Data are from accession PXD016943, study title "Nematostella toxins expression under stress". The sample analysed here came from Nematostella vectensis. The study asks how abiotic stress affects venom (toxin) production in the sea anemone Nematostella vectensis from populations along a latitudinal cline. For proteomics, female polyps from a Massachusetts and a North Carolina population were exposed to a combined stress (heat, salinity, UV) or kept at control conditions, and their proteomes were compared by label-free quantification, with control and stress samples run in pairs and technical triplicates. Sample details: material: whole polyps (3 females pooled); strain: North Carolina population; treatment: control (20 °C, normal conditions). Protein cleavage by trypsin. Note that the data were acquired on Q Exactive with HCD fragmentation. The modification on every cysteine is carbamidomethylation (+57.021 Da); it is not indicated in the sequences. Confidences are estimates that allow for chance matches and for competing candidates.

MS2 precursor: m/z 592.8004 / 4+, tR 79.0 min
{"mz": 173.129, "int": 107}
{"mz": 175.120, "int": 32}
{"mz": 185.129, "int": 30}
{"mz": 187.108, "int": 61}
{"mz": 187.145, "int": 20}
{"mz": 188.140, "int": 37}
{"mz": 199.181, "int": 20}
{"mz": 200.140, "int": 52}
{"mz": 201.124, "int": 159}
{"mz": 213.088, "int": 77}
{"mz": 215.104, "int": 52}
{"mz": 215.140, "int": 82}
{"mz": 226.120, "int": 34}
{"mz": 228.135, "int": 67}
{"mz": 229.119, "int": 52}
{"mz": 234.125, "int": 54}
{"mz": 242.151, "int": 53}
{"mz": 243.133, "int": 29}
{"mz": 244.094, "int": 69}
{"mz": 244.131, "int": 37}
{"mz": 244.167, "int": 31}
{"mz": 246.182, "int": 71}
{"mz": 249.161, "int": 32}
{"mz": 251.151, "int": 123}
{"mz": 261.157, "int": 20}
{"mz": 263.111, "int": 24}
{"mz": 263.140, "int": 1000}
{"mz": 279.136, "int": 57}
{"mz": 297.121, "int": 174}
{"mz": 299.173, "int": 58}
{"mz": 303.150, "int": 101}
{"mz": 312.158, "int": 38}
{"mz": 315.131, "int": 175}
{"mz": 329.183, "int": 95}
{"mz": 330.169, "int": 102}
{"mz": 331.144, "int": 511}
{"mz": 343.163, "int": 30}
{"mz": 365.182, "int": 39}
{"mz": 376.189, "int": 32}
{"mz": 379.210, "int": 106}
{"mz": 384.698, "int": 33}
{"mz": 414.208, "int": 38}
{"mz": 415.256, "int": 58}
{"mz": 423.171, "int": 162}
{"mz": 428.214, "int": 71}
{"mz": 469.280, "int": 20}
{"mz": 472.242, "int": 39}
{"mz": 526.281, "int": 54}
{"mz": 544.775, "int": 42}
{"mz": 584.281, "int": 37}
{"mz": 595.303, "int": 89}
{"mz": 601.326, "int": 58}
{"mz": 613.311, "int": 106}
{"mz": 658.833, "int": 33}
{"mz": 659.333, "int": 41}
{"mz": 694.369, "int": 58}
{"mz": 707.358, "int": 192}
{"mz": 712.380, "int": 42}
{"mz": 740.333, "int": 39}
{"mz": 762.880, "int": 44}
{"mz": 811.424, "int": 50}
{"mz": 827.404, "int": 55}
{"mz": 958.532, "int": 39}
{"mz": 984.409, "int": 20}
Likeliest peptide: LHQFSVDQPDLNYHEEAVVK
Probability: 99%
Not ruled out: n/a
Elemental formula: C106H158N28O34
Calculated monoisotopic mass: 2367.1495 Da
Explained intensity: 26%
Cleavages seen: 13 of 19
Protein: Glycosyl hydrolase family 13 catalytic domain-containing protein (NEMVEDRAFT_v1g122234, A7SL23)
Protein positions: 118-137
Organism: Nematostella vectensis
Termini: one end was not made by the enzyme
Stretches of unproven order: L1-H2, N12-Y13, H14-A17, V19-K20
Assignments:
{"mz": 173.129, "int": 107} "y3^2"
{"mz": 175.120, "int": 32} "unknown"
{"mz": 185.129, "int": 30} "unknown"
{"mz": 187.108, "int": 61} "unknown"
{"mz": 187.145, "int": 20} "unknown"
{"mz": 188.140, "int": 37} "unknown"
{"mz": 199.181, "int": 20} "unknown"
{"mz": 200.140, "int": 52} "unknown"
{"mz": 201.124, "int": 159} "unknown"
{"mz": 213.088, "int": 77} "unknown"
{"mz": 215.104, "int": 52} "unknown"
{"mz": 215.140, "int": 82} "unknown"
{"mz": 226.120, "int": 34} "unknown"
{"mz": 228.135, "int": 67} "unknown"
{"mz": 229.119, "int": 52} "unknown"
{"mz": 234.125, "int": 54} "unknown"
{"mz": 242.151, "int": 53} "unknown"
{"mz": 243.133, "int": 29} "unknown"
{"mz": 244.094, "int": 69} "unknown"
{"mz": 244.131, "int": 37} "unknown"
{"mz": 244.167, "int": 31} "unknown"
{"mz": 246.182, "int": 71} "y2"
{"mz": 249.161, "int": 32} "unknown"
{"mz": 251.151, "int": 123} "b2"
{"mz": 261.157, "int": 20} "unknown"
{"mz": 263.111, "int": 24} "unknown"
{"mz": 263.140, "int": 1000} "unknown"
{"mz": 279.136, "int": 57} "unknown"
{"mz": 297.121, "int": 174} "unknown"
{"mz": 299.173, "int": 58} "unknown"
{"mz": 303.150, "int": 101} "unknown"
{"mz": 312.158, "int": 38} "unknown"
{"mz": 315.131, "int": 175} "unknown"
{"mz": 329.183, "int": 95} "unknown"
{"mz": 330.169, "int": 102} "unknown"
{"mz": 331.144, "int": 511} "unknown"
{"mz": 343.163, "int": 30} "int VDQ"
{"mz": 365.182, "int": 39} "unknown"
{"mz": 376.189, "int": 32} "unknown"
{"mz": 379.210, "int": 106} "b3"
{"mz": 384.698, "int": 33} "unknown"
{"mz": 414.208, "int": 38} "b7^2"
{"mz": 415.256, "int": 58} "unknown"
{"mz": 423.171, "int": 162} "unknown"
{"mz": 428.214, "int": 71} "unknown"
{"mz": 469.280, "int": 20} "unknown"
{"mz": 472.242, "int": 39} "unknown"
{"mz": 526.281, "int": 54} "b4"
{"mz": 544.775, "int": 42} "y9^2"
{"mz": 584.281, "int": 37} "b10^2"
{"mz": 595.303, "int": 89} "b5-18"
{"mz": 601.326, "int": 58} "y10^2"
{"mz": 613.311, "int": 106} "b5"
{"mz": 658.833, "int": 33} "y11^2"
{"mz": 659.333, "int": 41} "y11^2 M+1"
{"mz": 694.369, "int": 58} "b6-18"
{"mz": 707.358, "int": 192} "y12^2"
{"mz": 712.380, "int": 42} "b6"
{"mz": 740.333, "int": 39} "unknown"
{"mz": 762.880, "int": 44} "y13-17^2"
{"mz": 811.424, "int": 50} "y7"
{"mz": 827.404, "int": 55} "b7"
{"mz": 958.532, "int": 39} "unknown"
{"mz": 984.409, "int": 20} "unknown"